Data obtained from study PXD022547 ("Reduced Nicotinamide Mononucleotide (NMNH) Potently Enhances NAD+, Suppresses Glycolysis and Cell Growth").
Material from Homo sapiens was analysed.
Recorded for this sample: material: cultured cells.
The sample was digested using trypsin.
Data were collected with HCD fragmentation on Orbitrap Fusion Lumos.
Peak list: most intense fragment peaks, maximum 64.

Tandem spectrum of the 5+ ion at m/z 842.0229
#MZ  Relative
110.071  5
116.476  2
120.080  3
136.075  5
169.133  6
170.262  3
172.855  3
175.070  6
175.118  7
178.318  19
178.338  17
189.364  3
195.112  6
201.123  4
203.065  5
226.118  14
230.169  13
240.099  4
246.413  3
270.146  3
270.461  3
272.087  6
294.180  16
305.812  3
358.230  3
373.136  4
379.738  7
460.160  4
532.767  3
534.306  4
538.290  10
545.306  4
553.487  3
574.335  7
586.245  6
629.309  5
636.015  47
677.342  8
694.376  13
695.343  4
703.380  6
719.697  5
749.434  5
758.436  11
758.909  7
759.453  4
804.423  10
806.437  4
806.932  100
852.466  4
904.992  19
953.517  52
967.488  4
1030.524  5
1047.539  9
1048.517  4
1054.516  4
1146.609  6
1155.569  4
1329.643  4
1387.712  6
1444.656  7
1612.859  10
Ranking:
1. DSSTSYTETK(tmt)DPSSGQEVATPPVPQLQVC(cam)EPK(tmt)ER, 90%
Mods: a TMT 6/10/11-plex tag on K10, carbamidomethylation on C29 and a TMT 6/10/11-plex tag on K32 | Intensity explained: 66% | Cleavages seen: 10 of 33 | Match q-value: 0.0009 | Source protein: Apoptotic chromatin condensation inducer in the nucleus (ACIN1, Q9UKV3) | Protein positions: 663-696 | Taxon: Homo sapiens | Precursor neutral mass: 4205.078 Da | Stretches of unproven order: D1-S2, S3-D11, P12-T20, P22-V23, P24-Q25, L26-Q27, C29-E30, P31-E33
Fragment annotation:
136.08	Y immonium
175.07	a2
175.12	y1
195.11	int PP
203.07	b2
226.12	int PQ
230.17	tag ion
272.09	b3-H2O
294.18	int PPV
373.14	b4-H2O
379.74	y4++
460.16	b5-H2O
538.29	y11+++
574.34	int TK(tmt)D
586.25	int PSSGQE
636.02	y14+++
694.38	y9++
703.38	int ETK(tmt)D
806.93	y11++
904.99	y13++
953.52	y14++
1047.54	y6
1146.61	y7
1444.66	b11
1612.86	y11